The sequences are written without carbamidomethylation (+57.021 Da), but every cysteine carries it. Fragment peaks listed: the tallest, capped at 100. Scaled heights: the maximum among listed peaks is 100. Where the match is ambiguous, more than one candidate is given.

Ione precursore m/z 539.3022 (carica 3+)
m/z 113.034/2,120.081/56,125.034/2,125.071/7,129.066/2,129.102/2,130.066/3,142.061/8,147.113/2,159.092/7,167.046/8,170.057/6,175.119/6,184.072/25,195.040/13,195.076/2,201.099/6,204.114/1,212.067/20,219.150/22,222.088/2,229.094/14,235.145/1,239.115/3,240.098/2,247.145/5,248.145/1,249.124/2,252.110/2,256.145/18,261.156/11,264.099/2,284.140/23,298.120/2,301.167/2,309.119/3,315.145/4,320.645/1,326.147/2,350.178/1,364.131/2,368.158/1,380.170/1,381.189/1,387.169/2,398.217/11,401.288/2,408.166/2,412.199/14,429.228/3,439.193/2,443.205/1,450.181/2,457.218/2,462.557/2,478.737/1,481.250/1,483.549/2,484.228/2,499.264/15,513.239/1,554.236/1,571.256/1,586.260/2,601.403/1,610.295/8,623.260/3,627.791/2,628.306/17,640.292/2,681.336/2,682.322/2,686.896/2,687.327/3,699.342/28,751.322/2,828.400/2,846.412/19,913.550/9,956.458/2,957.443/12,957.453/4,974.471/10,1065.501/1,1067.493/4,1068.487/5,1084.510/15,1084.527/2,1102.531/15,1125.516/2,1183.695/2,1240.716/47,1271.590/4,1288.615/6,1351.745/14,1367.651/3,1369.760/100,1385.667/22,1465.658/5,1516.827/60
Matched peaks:
175.12,y1
401.29,y3
601.40,y5
913.55,y8
1183.70,y10
1240.72,y11
1369.76,y12
1516.83,y13
247.15,b2
1102.53,b10
1351.75,y12-18
219.15,a2
457.22,internal-EGNR
120.08,imm(F)
Leading candidate: VFEGNRPTNSILLR
Chance of being right: 0.99
Also possible: none close
PTMs: none
Precursor error: +0.4 ppm
Intensity explained: 42%
Bonds covered: 9 of 13
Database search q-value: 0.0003
Protein: Glucose-6-phosphate isomerase (pgi, A0A0M9IGD9)
Observed mass: 1614.885 Da
Order not fixed by the main ion series: N5-R6, P7-N9

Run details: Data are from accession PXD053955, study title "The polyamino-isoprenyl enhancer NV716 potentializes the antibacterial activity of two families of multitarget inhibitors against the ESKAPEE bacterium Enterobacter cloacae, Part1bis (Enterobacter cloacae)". Derived from Enterobacter cloacae. The sample: strain: ATCC 23355; material: cell lysate; extract: streptavidin enrichment of click-labelled proteins. Proteins were subjected to digestion with trypsin. Data were collected on Q Exactive Plus. Multiply charged fragments may be listed at their singly charged m/z, since the data were charge-deconvoluted.